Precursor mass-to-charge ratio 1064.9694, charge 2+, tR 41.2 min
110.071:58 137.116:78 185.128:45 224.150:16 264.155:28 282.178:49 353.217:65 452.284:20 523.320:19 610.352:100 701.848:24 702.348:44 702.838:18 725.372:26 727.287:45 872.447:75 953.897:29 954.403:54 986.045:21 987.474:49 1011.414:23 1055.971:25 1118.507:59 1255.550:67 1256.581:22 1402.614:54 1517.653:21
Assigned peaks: 185.128: y1, 282.178: y2, 353.217: y3, 452.284: y4, 523.320: y5, 610.352: y6, 725.372: y7, 872.447: y8, 987.474: y9, 1118.507: y10, 1517.653: y13, 224.150: b2, 727.287: b7, 1011.414: b9, 1055.971: precursor-H2O^2+, 110.071: Imm-H
Best match: SK(+8)GESDDFHMDFDSAVAPR(+10) (99%)
Mods: a heavy SILAC label on K2 and a heavy SILAC label on R19
Chemical formula: C77[13C]12H131N19[15N]6O33S
Calculated mass: 2127.9287 Da
Precursor mass error: -2.1 ppm
Explained intensity: 61%
Backbone bonds with an ion: 13 of 18
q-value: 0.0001
Protein: DNA topoisomerase 2-alpha (TOP2A, P11388)
Neutral mass: 2127.924 Da
Order taken from the database: S1-K2, G3-D6, F8-H9

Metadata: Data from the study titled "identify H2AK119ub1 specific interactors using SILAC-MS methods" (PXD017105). The biological source of the sample is Homo sapiens. The sample: strain: HEK293T; material: nuclear extract pull-down; extract: mononucleosome pull-down, in-gel digest; bait: H2AK119ub1 mononucleosome and unmodified H2A mononucleosome mixed. Peptides were generated by digestion with trypsin. The instrument in this experiment was Q Exactive; ions were fragmented by HCD.